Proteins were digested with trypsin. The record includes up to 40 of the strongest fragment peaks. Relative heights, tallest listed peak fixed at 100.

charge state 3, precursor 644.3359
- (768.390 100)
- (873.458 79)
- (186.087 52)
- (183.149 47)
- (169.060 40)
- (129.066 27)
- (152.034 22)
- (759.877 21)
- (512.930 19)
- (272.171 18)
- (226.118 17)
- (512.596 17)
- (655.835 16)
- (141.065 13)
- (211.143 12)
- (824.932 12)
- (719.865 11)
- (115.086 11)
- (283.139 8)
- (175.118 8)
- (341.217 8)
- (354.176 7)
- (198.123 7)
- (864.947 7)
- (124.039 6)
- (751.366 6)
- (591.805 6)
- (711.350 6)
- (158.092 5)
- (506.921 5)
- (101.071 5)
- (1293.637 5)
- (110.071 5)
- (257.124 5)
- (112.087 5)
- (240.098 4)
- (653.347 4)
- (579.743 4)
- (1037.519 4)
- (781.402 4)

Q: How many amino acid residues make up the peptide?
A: Peptide length = 16 residues.

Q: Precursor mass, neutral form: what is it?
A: Using (m/z − 1.00728) × 3, the mass is 1929.986 Da.

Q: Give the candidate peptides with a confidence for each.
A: GQPLPQQQQQQNQRPR (0.99)

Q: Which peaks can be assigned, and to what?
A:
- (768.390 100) y12(2+)
- (873.458 79) y14(2+)
- (186.087 52) b2
- (183.149 47) internal PL-CO
- (169.060 40) b2-NH3
- (129.066 27) unknown
- (152.034 22) unknown
- (759.877 21) y12-NH3(2+)
- (512.930 19) unknown
- (272.171 18) y2
- (226.118 17) internal QP
- (512.596 17) unknown
- (655.835 16) y10(2+)
- (141.065 13) unknown
- (211.143 12) internal PL
- (824.932 12) y13(2+)
- (719.865 11) y11(2+)
- (115.086 11) unknown
- (283.139 8) b3
- (175.118 8) y1
- (341.217 8) unknown
- (354.176 7) internal PQQ
- (198.123 7) internal QP-CO
- (864.947 7) y14-NH3(2+)
- (124.039 6) unknown
- (751.366 6) unknown
- (591.805 6) y9(2+)
- (711.350 6) y11-NH3(2+)
- (158.092 5) a2
- (506.921 5) unknown
- (101.071 5) imm Q
- (1293.637 5) y10-NH3
- (110.071 5) unknown
- (257.124 5) internal QQ
- (112.087 5) imm R-NH3
- (240.098 4) unknown
- (653.347 4) y5-NH3
- (579.743 4) unknown
- (1037.519 4) y8-NH3
- (781.402 4) y6-NH3